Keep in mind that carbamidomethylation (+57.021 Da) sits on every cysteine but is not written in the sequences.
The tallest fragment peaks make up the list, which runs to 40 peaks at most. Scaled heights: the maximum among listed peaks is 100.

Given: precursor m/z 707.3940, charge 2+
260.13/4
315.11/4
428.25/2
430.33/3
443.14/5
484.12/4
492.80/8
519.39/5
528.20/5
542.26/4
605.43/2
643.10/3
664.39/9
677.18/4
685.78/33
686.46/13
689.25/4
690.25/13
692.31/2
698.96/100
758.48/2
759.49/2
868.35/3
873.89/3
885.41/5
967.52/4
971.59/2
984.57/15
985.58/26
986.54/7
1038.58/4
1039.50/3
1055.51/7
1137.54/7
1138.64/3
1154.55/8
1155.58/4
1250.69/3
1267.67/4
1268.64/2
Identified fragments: 984.57 = b(8); 1154.55 = b(10); 1137.54 = b(10)-NH3; 1055.51 = b(9); 885.41 = b(7); 443.14 = b(3); 1038.58 = b(9)-NH3; 1267.67 = b(11); 542.26 = b(4); 260.13 = y(2); 1155.58 = b(10) isotope; 967.52 = b(8)-NH3; 1250.69 = b(11)-NH3; 430.33 = y(4); 1138.64 = b(10)-NH3 isotope; 1039.50 = b(9)-NH3 isotope; 868.35 = b(7)-NH3; 1268.64 = b(11) isotope; 971.59 = y(9)
Likeliest peptide: (+43.01)-RNEVSQQVAVLK 75%; else something unlisted 25%

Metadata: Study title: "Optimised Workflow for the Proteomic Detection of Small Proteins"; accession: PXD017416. Biological source: Bacillus subtilis subsp. subtilis str. 168. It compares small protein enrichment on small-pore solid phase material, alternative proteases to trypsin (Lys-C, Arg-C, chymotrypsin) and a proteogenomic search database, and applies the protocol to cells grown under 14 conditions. The sample: strain: 168 trp+; material: cells; extract: Lys-C digest; method: LTQ Orbitrap Elite, CID. Protein digestion was performed with trypsin. Fragmentation mode: CID. Expect fragment mass errors of up to 0.5 m/z.